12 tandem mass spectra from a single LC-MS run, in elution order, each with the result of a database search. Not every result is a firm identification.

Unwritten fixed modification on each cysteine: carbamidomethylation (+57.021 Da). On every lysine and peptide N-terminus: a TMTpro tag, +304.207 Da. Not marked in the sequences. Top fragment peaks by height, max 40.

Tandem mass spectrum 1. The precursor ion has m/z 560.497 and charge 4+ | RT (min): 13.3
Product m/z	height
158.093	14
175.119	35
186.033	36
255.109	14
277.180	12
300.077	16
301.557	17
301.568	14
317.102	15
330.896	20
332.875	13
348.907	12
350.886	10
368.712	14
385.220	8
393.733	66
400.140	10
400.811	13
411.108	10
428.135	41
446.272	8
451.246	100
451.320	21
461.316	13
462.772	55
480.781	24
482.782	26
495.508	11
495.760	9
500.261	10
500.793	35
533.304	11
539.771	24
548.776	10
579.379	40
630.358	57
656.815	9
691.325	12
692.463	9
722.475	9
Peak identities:
158.093: y1-NH3+
175.119: y1+
385.220: y7-NH3++
393.733: y7++
446.272: y4+
451.246: y8++
461.316: b1+
533.304: y5+
630.358: y6+
Candidate sequences:
1. RHS(+79.97)SGS(+79.97)M(+15.99)DDRPSISAR (30%)
2. RHS(+79.97)S(+79.97)GSM(+15.99)DDRPSISAR (30%)
3. RHSS(+79.97)GS(+79.97)M(+15.99)DDRPSISAR (25%)
The doubt is over which residue is modified.

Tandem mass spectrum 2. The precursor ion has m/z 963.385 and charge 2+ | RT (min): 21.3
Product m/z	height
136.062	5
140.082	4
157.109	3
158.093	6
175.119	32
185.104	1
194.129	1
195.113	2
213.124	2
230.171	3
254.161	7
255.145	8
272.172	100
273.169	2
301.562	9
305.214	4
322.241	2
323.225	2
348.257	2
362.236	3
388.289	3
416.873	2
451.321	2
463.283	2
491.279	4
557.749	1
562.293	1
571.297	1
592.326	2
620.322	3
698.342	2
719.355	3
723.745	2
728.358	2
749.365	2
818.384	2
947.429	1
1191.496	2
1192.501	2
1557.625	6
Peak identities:
157.109: y1-H2O+
158.093: y1-NH3+
175.119: y1+
254.161: y2-H2O+
255.145: y2-NH3+
272.172: y2+
305.214: whole tag
362.236: b1+
463.283: a2+
491.279: b2+
592.326: a3+
620.322: b3+
749.365: b4+
818.384: b5-H3PO4+
947.429: b6-H3PO4+
1191.496: b8-H3PO4+
1192.501: b8-H3PO4+ iso1
Candidate sequences:
1. GEEES(+79.97)EEDSYDPR (95%)

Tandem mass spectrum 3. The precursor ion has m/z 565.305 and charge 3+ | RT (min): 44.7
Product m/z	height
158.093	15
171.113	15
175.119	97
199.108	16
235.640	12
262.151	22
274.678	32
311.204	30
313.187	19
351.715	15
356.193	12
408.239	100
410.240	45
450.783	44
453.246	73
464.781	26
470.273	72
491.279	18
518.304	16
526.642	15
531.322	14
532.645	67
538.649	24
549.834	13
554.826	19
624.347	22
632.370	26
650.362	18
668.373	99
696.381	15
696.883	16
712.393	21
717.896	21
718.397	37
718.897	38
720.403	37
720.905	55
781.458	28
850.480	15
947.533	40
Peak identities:
158.093: y1-NH3+
171.113: TP-CO internal
175.119: y1+
199.108: TP internal
235.640: y4++
274.678: b2++
356.193: y3-NH3+
408.239: b5-H3PO4++
453.246: y4-NH3+
464.781: b6-H3PO4++
470.273: y4+
531.322: b2-NH3+
532.645: parent-H3PO4+++
632.370: b3-NH3+
650.362: y6-H2O+
668.373: y6+
781.458: y7+
850.480: y8-H3PO4+
947.533: y9-H3PO4+
Candidate sequences:
1. SRTPS(+79.97)LPTPPTR (99%)

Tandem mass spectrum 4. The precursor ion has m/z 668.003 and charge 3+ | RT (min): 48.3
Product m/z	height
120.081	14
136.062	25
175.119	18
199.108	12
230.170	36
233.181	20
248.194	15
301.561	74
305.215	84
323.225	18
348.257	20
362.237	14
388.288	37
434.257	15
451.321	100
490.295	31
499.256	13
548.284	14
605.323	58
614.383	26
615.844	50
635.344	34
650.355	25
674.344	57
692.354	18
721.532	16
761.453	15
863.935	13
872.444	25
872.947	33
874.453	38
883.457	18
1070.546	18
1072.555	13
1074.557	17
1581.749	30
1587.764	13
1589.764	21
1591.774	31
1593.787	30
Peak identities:
120.081: Imm-F
305.215: whole tag
362.237: b1+
451.321: y1+
490.295: b2+
605.323: b3+
614.383: y2+
615.844: y7++
635.344: parent-H3PO4+++
650.355: y8-H3PO4++
674.344: b4-H3PO4+
761.453: y3+
Candidate sequences:
1. GQDS(+79.97)PSREFYK (90%)
2. GQDSPS(+79.97)REFYK (10%)
The doubt is over which residue is modified.

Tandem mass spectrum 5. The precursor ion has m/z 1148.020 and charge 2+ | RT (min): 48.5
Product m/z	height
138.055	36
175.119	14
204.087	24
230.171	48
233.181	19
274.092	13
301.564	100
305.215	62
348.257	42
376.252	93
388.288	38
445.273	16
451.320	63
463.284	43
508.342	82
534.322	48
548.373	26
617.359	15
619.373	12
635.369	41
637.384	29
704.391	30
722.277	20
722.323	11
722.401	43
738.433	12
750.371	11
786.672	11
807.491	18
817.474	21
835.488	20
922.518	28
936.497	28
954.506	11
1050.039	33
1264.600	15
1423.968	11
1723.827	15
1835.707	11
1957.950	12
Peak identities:
305.215: whole tag
348.257: a1+
376.252: b1+
445.273: b2-H2O+
451.320: y1+
463.284: b2+
508.342: y2+
534.322: b3+
617.359: b4-H2O+
619.373: y3-H2O+
635.369: b4+
637.384: y3+
704.391: b5-H2O+
722.401: b5+
738.433: y4+
807.491: a6+
817.474: b6-H2O+
835.488: b6+
922.518: b7+
936.497: y6-H3PO4+
Candidate sequences:
1. ASATSLSGS(+79.97)DS(+79.97)ETEGK (80%)
2. ASATSLS(+79.97)GS(+79.97)DSETEGK (10%)
3. ASATSLS(+79.97)GSDS(+79.97)ETEGK (5%)
The doubt is over which residue is modified.

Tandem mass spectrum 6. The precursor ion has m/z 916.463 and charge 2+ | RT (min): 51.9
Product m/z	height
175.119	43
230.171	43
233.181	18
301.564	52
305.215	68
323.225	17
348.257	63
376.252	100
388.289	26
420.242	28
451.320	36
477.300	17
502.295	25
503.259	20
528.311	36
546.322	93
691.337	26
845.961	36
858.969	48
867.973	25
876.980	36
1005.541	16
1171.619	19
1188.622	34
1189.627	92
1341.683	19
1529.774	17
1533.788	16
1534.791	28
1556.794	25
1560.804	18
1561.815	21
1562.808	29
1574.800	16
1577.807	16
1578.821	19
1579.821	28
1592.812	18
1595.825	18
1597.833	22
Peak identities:
175.119: y1+
305.215: whole tag
348.257: a1+
376.252: b1+
477.300: b2+
503.259: y5+
546.322: b3-H3PO4+
691.337: y7+
1188.622: y12+
Candidate sequences:
1. ATS(+79.97)PSTLVSTGPSSR (90%)

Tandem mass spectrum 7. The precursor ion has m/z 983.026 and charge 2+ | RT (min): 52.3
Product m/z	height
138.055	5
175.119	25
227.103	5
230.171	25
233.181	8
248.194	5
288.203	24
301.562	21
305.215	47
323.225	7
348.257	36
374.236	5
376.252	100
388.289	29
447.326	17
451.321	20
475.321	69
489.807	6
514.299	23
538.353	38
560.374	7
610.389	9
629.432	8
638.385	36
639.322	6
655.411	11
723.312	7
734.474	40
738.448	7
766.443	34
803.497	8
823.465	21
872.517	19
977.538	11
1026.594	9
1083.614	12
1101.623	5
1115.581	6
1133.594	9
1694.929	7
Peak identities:
305.215: whole tag
348.257: a1+
376.252: b1+
447.326: a2+
475.321: b2+
538.353: y2+
610.389: a3+
629.432: PVK internal
638.385: b3+
734.474: y4+
738.448: a4+
766.443: b4+
803.497: y5-H3PO4+
823.465: b5+
977.538: b7+
1101.623: y9-H3PO4+
1133.594: b9-H3PO4+
Candidate sequences:
1. AVYQGPGSS(+79.97)PVKS (90%)
2. AVYQGPGS(+79.97)SPVKS (5%)
The doubt is over which residue is modified.

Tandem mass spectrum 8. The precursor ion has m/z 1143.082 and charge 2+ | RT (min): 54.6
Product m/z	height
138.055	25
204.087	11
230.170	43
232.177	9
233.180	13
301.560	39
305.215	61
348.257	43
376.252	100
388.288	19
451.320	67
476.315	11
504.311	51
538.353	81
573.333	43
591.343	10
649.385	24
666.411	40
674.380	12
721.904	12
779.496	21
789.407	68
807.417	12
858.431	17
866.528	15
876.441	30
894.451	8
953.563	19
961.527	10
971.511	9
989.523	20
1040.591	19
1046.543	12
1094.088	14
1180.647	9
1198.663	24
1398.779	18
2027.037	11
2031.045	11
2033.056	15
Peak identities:
305.215: whole tag
348.257: a1+
376.252: b1+
451.320: y1+
476.315: a2+
504.311: b2+
538.353: y2+
573.333: b3-H2O+
591.343: b3+
649.385: y3-NH3+
666.411: y3+
674.380: b4-H2O+
779.496: y4+
789.407: b5-H2O+
807.417: b5+
866.528: y5+
876.441: b6-H3PO4+
953.563: y6+
989.523: b7-H3PO4+
1040.591: y7+
1046.543: b8-H3PO4+
1094.088: parent-H3PO4++
1180.647: y9-H2O+
1198.663: y9+
Candidate sequences:
1. AQSTDS(+79.97)LGTSSSLQSK (65%)
2. AQST(+79.97)DSLGTSSSLQSK (25%)
3. AQS(+79.97)TDSLGTSSSLQSK (5%)
The doubt is over which residue is modified.

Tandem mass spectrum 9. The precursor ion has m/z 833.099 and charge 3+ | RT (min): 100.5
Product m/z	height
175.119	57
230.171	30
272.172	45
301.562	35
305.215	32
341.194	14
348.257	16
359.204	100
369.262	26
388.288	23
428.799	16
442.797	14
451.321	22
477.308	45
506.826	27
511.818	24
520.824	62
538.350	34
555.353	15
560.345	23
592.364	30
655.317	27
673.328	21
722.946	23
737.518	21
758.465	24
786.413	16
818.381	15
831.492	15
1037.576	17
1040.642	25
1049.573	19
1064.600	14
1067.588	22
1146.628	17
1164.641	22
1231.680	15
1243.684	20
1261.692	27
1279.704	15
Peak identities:
175.119: y1+
305.215: whole tag
341.194: y3-H2O+
359.204: y3+
369.262: b1++
442.797: b2++
477.308: b3-H3PO4++
520.824: b4-H3PO4++
673.328: y7-H3PO4+
722.946: b8-H3PO4++
737.518: b1+
758.465: b9-H3PO4++
786.413: y8-H3PO4+
1040.642: b4-H3PO4+
1067.588: y11-H3PO4+
1164.641: y12-H3PO4+
1261.692: y13-H3PO4+
Candidate sequences:
1. KFS(+79.97)SPPPLAIGTSS(+79.97)PSR (55%)
2. KFSS(+79.97)PPPLAIGTSS(+79.97)PSR (30%)
3. other (15%)
The doubt is over which residue is modified.

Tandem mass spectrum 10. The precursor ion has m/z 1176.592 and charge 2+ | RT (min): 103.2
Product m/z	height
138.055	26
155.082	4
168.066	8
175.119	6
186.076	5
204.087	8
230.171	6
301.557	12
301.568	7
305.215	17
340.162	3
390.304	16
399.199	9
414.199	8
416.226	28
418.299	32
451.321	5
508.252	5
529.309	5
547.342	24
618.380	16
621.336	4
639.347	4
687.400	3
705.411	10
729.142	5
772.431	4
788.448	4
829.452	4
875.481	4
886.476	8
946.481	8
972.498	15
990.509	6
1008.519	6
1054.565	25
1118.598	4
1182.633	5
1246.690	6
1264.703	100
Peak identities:
155.082: PG internal
175.119: y1+
305.215: whole tag
340.162: PAGGG internal
390.304: a1+
399.199: y4-NH3+
416.226: y4+
418.299: b1+
529.309: y5+
547.342: b2+
618.380: b3+
687.400: b4-H2O+
705.411: b4+
772.431: y8+
788.448: b5-H2O+
829.452: y9+
875.481: b6-H3PO4+
886.476: y10+
990.509: b7-H3PO4+
1054.565: y12+
1246.690: y14-H2O+
1264.703: y14+
Candidate sequences:
1. LEASTS(+79.97)DPLPAGGGSVLPGSR (50%)
2. LEAST(+79.97)SDPLPAGGGSVLPGSR (40%)
The doubt is over which residue is modified.

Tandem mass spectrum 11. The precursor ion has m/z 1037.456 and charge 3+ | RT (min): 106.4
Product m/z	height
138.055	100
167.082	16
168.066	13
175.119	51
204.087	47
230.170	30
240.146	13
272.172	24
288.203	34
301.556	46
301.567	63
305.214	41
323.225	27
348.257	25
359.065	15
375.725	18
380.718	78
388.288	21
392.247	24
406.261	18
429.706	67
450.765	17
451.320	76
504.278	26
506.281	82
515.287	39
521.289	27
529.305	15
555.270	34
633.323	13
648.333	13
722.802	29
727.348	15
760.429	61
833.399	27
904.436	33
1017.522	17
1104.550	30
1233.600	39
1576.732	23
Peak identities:
175.119: y1+
288.203: y2+
305.214: whole tag
380.718: b4-H3PO4++
406.261: b1+
429.706: b4++
504.278: y4+
521.289: b2+
555.270: b7-H3PO4++
633.323: y5+
760.429: b4-H3PO4+
833.399: y7+
904.436: y8+
1017.522: y9+
1104.550: y10+
1233.600: y11+
1576.732: y14+
Candidate sequences:
1. TDRT(+79.97)PAT(+79.97)PDDDLDESLAAEESELR (99%)

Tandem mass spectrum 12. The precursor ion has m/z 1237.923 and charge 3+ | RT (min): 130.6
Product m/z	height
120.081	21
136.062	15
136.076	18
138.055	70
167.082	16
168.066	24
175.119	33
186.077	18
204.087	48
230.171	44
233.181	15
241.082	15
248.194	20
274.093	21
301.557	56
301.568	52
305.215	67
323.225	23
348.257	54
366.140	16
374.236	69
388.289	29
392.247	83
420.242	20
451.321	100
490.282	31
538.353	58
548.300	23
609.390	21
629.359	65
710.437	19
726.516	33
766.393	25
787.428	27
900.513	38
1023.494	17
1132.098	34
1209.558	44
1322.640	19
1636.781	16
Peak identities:
120.081: Imm-F
175.119: y1+
305.215: whole tag
392.247: b1+
490.282: y4+
629.359: b4-H3PO4+
766.393: y6+
1023.494: y8+
1132.098: y16++
1209.558: y10+
1322.640: y11+
1636.781: y13+
Candidate sequences:
1. SPGT(+79.97)PAGEGSGS(+79.97)PPKWQIGEQEFEALMR (70%)
2. SPGT(+79.97)PAGEGS(+79.97)GSPPKWQIGEQEFEALMR (15%)
3. other (15%)
The doubt is over which residue is modified.

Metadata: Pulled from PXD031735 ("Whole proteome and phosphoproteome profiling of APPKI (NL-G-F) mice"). The sample was prepared from Mus musculus. Experimental condition: material: brain. Protease: trypsin. For these measurements the instrument was Q Exactive HF and fragmentation was done by HCD.